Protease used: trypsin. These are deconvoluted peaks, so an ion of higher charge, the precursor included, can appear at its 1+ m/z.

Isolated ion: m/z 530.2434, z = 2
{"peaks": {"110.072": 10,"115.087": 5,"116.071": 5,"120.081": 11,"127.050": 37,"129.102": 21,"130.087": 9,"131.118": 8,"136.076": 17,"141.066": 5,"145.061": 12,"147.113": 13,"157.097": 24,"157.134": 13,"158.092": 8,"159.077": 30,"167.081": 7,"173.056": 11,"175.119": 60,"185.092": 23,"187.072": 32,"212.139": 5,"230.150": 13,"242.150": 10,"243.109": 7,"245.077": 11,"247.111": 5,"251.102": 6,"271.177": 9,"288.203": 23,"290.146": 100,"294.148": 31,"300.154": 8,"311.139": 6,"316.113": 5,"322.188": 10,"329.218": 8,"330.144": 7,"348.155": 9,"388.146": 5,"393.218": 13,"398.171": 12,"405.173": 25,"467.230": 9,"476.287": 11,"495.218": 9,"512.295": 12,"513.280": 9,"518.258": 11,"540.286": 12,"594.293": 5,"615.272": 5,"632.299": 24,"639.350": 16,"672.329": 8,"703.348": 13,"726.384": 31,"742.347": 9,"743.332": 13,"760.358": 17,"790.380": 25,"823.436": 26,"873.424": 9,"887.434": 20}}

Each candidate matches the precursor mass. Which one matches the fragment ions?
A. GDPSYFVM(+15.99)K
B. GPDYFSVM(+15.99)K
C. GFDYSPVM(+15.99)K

Option: A; peptide: GDPSYFVM(+15.99)K. A count of matched b and y ions gives 8 for A, 4 for B and 3 for C.

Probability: 99%
Identified fragments: 120.081 immonium F; 129.102 y1-H2O; 130.087 y1-NH3; 136.076 immonium Y; 145.061 a2; 147.113 y1; 173.056 b2; 230.150 y2-CH4SO; 294.148 y2; 329.218 y3-CH4SO; 393.218 y3; 476.287 y4-CH4SO; 540.286 y4; 639.350 y5-CH4SO; 703.348 y5; 726.384 y6-CH4SO; 790.380 y6; 823.436 y7-CH4SO; 887.434 y7